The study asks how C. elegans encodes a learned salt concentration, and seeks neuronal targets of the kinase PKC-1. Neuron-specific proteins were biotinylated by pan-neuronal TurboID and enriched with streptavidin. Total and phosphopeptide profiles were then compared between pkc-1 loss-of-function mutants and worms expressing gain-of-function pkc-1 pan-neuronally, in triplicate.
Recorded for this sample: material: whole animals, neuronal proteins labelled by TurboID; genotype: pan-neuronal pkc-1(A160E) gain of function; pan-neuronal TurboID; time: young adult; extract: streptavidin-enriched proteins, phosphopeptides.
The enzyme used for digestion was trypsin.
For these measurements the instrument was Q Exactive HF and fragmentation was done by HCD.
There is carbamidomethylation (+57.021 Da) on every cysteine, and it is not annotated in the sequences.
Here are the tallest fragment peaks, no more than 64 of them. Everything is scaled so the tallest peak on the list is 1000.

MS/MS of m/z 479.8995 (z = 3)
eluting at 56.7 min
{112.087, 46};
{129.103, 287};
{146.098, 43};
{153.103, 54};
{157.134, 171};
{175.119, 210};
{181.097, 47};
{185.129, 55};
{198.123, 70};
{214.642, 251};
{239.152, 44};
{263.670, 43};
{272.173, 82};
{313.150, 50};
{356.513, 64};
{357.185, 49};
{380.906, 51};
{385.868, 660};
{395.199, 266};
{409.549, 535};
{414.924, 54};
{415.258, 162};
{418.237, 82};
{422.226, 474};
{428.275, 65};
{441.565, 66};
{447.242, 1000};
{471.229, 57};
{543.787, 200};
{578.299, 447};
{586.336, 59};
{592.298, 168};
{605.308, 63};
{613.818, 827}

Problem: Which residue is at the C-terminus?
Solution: R (arginine).

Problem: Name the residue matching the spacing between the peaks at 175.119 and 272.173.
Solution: Gap 97.054: proline (P), residue mass 97.053.

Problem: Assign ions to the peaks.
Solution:
m/z 175.119: y(1) +R
m/z 272.173: y(2) +P
m/z 428.275: y(3) +R
m/z 214.642: y(3)(2+)
m/z 422.226: y(7)(2+)
m/z 543.787: y(9)(2+) +KD
m/z 185.129: b(2) +LA
m/z 471.229: y(8)-NH3(2+)
m/z 578.299: y(10)-H3PO4(2+)
m/z 613.818: y(11)-H3PO4(2+)
m/z 157.134: a(2)
m/z 447.242: prec-H3PO4(3+)
m/z 112.087: imm(R-NH3)

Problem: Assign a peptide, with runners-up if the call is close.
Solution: LAS[Phospho]KDSNVDRPR
ID confidence: confident

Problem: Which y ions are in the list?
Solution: y1, y2, y3, y7 and y9.

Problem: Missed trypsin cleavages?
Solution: Missed sites: 1, after K4.

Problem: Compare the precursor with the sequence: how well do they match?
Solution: Using the theoretical m/z of 479.8997, one obtains an error of -0.4 ppm.

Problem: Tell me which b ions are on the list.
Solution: b2.